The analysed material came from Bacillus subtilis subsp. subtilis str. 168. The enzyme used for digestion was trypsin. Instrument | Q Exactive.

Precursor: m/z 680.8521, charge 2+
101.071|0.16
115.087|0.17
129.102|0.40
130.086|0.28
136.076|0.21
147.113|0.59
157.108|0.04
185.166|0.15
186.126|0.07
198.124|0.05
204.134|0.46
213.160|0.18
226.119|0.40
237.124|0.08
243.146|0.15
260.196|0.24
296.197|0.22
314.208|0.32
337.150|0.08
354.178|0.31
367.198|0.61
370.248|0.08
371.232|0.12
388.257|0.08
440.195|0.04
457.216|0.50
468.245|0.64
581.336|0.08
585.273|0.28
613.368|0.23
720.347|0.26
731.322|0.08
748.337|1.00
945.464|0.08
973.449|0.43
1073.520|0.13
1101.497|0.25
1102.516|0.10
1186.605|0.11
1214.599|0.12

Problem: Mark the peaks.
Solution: b6 = 748.337; y1 = 147.113; b4 = 457.216; b8 = 973.449; y1-H2O = 129.102; internal PQ = 226.119; internal PQQ = 354.178; y1-NH3 = 130.086; b5 = 585.273; a6 = 720.347; b9 = 1101.497; y2 = 260.196; y5 = 613.368; imm Y = 136.076; imm Q = 101.071; y9-NH3 = 1073.520; b10 = 1214.599; y3-NH3 = 371.232; a10 = 1186.605; y3-H2O = 370.248; y3 = 388.257; internal PQ-CO = 198.124; b4-NH3 = 440.195

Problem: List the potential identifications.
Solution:
1) RNADQYPQQIK [0.99]

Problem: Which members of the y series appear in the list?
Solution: y1, y2, y3 and y5.

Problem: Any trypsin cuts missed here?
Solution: n = 1; after R1.

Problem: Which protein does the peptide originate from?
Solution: Uncharacterized protein YwcH (ywcH, P39606), residues 126 to 136.

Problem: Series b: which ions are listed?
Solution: b4, b5, b6, b8, b9 and b10.